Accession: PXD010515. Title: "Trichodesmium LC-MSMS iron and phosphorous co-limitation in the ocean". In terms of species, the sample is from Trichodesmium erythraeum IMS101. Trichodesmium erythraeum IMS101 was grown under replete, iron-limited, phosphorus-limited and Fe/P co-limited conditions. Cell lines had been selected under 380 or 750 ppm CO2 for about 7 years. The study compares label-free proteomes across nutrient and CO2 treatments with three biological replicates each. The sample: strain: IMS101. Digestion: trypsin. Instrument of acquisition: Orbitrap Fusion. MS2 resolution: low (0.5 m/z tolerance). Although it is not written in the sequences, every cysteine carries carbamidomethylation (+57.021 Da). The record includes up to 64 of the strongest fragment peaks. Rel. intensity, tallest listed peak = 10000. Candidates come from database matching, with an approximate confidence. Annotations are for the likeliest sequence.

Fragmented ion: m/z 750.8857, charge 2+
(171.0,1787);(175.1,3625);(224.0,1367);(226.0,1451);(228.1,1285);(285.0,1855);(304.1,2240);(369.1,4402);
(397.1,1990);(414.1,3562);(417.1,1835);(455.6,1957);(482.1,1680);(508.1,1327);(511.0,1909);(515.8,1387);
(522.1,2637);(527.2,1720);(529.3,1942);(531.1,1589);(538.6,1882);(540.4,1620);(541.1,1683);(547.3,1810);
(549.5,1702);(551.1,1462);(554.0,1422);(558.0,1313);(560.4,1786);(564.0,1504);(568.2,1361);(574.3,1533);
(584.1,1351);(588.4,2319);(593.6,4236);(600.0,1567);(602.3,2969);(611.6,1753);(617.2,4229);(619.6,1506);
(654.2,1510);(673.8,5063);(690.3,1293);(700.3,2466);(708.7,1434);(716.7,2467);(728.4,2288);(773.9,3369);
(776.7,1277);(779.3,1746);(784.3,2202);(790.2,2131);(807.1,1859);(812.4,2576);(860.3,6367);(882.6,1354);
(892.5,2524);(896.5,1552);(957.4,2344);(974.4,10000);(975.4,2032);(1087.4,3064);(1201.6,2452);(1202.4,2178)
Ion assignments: b2 at 171.0, y1 at 175.1, y2 at 304.1, b4-NH3 at 397.1, b4 at 414.1, y3 at 417.1, b5 at 527.2, y5 at 617.2, y7 at 860.3, y8-NH3 at 957.4, y8 at 974.4, y8 isotope at 975.4, y9 at 1087.4, y10 at 1201.6, y10 isotope at 1202.4
Candidate: LGENINNESILER
P(correct): 0.99
Other possibilities: none in contention
Elemental formula: C62H105N19O24 | Theoretical neutral mass: 1499.7580 Da | Precursor mass error: -0.8 ppm | Cleavages seen: 9 of 12 | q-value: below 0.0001 | Protein match: Uncharacterized protein (Tery_1678, Q114X5) | Protein positions: 65-77 | Organism: Trichodesmium erythraeum | Residues the ladder does not order: L1-G2, N7-E8, S9-I10